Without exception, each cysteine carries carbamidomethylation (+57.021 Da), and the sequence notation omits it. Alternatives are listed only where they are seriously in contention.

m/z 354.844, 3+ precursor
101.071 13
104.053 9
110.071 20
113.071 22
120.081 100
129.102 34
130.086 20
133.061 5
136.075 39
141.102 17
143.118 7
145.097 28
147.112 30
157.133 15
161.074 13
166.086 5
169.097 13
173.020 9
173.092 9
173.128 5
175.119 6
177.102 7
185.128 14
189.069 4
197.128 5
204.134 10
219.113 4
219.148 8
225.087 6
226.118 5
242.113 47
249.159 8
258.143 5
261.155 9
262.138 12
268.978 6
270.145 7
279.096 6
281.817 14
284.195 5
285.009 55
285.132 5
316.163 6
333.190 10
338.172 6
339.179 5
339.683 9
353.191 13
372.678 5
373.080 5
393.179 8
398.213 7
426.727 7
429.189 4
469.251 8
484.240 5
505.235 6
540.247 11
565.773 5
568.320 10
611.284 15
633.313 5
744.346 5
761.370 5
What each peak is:
147.112  y1+ +K
333.190  y2+ +W
633.313  y4+ +YH
761.370  y5+ +Q
129.102  y1-H2O+
130.086  y1-NH3+
316.163  y2-NH3+
744.346  y5-NH3+
372.678  y5-NH3++
143.118  a2+
101.071  imm(Q)
104.053  imm(M)
110.071  imm(H)
136.075  imm(Y)
Candidate sequences:
- IGMQYHWK, probability 0.98
Modifications: none | Theoretical neutral mass: 1061.5117 Da | Matched intensity: 25% | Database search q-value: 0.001 | Protein: Uncharacterized protein (At2g23390, A0A178W2B7) | Residues: 253-260 | Order taken from the database: I1-M3, Y5-H6
Further peaks fit a co-eluting peptide: TALYDFHVAHGGK/4 at m/z 354.68, with b2+ 173.092, y2+ 204.134, y3+ 261.155, y4+ 398.213, y5+ 469.251, y6+ 568.320

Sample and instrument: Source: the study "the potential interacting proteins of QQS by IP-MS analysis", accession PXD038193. In terms of species, the sample is from Arabidopsis thaliana. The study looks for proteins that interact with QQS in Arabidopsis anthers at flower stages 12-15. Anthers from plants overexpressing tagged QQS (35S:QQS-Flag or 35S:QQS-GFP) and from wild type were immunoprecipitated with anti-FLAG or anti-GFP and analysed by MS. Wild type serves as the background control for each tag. Sample details: material: anthers; time: flower stage 12-15; genotype: QQS overexpression (35S:QQS-Flag); extract: anti-FLAG immunoprecipitation. Cleavage enzyme: trypsin. MS instrument: LTQ | fragmentation: HCD.